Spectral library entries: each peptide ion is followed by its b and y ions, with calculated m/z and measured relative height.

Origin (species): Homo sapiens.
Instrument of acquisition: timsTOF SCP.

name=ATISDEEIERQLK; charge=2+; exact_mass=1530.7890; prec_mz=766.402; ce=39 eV
m/z	RA	assignment
260.197	78	y2
373.208	25	b4
388.255	16	y3
488.235	31	b5
544.357	100	y4
617.278	40	b6
673.399	43	y5
746.320	88	b7
786.483	22	y6
915.526	5	y7
988.447	52	b9
1044.568	55	y8
1144.548	45	b10
1159.595	49	y9
1246.627	13	y10

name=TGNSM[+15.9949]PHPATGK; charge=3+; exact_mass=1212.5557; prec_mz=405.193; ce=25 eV
m/z	RA	assignment
305.182	56	y3
354.195	87	y7^2+
376.219	100	y4
471.229	97	y9^2+
473.272	30	y5
507.187	70	b5
556.761	81	y11^2+
610.331	60	y6
707.383	46	y7
854.419	39	y8
909.388	23	b9

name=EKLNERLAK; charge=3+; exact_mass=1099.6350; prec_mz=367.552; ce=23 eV
m/z	RA	assignment
331.234	48	y3
365.714	79	y6^2+
371.229	42	b3
422.256	68	y7^2+
477.772	72	b8^2+
485.272	13	b4
487.335	54	y4
616.378	64	y5
730.421	100	y6
843.505	58	y7